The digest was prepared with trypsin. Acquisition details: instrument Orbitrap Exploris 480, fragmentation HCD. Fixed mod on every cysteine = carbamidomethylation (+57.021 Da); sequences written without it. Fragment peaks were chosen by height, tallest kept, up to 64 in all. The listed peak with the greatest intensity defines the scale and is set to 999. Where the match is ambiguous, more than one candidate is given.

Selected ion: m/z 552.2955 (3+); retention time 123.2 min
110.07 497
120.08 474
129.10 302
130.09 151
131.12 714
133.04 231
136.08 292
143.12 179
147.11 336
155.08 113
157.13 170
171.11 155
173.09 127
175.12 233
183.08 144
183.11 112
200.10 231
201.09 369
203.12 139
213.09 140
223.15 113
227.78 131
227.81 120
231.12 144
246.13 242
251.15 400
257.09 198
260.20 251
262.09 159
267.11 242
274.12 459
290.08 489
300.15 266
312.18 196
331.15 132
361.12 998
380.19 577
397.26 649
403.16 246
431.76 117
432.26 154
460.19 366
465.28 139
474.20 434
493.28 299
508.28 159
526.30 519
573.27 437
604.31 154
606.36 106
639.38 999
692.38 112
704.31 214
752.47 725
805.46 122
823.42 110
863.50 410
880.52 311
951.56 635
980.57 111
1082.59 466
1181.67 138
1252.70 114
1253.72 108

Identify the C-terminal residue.
Lysine, i.e. K.

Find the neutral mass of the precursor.
1653.865 Da, from (m/z − 1.00728) × 3.

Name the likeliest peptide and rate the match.
LCEAVMAQILEHLK (99%)

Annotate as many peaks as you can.
110.07 immonium H | 129.10 y1-H2O | 130.09 y1-NH3 | 133.04 immonium C(cam) | 143.12 AV-CO internal | 147.11 y1 | 171.11 AV internal | 173.09 EA-CO internal | 183.08 EA-H2O internal | 200.10 AQ internal | 201.09 EA internal | 203.12 VM-CO internal | 223.15 HL-CO internal | 231.12 VM internal | 246.13 a2 | 251.15 HL internal | 260.20 y2 | 262.09 CE-CO internal | 267.11 EH internal | 274.12 b2 | 290.08 CE internal | 300.15 EAV internal | 361.12 CEA internal | 380.19 LEH internal | 397.26 y3 | 403.16 b3 | 431.76 y7-H2O²⁺ | 460.19 CEAV internal | 474.20 b4 | 493.28 ILEH internal | 508.28 y4-H2O | 526.30 y4 | 573.27 b5 | 639.38 y5 | 704.31 b6 | 752.47 y6 | 863.50 y7-NH3 | 880.52 y7 | 951.56 y8 | 1082.59 y9 | 1181.67 y10 | 1252.70 y11

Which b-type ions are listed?
b2, b3, b4, b5 and b6.